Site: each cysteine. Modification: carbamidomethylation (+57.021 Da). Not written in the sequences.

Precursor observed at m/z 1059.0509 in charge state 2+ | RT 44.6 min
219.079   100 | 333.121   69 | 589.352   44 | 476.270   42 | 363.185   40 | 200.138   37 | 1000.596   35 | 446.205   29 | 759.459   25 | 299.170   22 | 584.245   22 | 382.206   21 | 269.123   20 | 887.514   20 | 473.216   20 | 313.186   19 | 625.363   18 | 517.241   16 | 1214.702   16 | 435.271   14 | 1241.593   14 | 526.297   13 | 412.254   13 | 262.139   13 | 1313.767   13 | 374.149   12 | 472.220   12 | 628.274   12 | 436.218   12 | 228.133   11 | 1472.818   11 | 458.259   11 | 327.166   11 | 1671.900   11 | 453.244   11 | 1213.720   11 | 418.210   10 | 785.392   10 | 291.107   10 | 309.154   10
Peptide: M(ox)ANLAQCVNVLQAVILTDK, 0.99
Mods: oxidation on M1 | Elemental formula: C90H157N25O29S2 | Monoisotopic mass: 2116.1020 Da | Precursor mass error: -7.0 ppm | Cleavages seen: 12 of 18 | Species: Flavobacterium johnsoniae | Precursor neutral mass: 2116.087 Da
Fragment annotation: 262.139 (y2), 363.185 (y3), 476.270 (y4), 589.352 (y5), 759.459 (y7), 887.514 (y8), 1000.596 (y9), 1472.818 (y13), 1671.900 (y15), 219.079 (b2), 333.121 (b3), 446.205 (b4), 517.241 (b5), 458.259 (y4-18), 269.123 (b3-64), 382.206 (b4-64), 453.244 (b5-64), 628.274 (b6-17), 418.210 (a4), 200.138 (int(NL-28)), 228.133 (int(NL)), 299.170 (int(ANL)), 313.186 (int(LAQ)), 374.149 (int(CVN)), 412.254 (int(VLQA)), 473.216 (int(LAQC))

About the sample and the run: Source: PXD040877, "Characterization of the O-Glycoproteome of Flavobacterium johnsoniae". Sample source (organism): Flavobacterium johnsoniae UW101. The sample: strain: UW101; material: soluble fraction; extract: SDS-PAGE gel bands, trypsin digest. The proteins underwent trypsin digestion. Measurements were performed with Orbitrap Fusion Lumos as the instrument.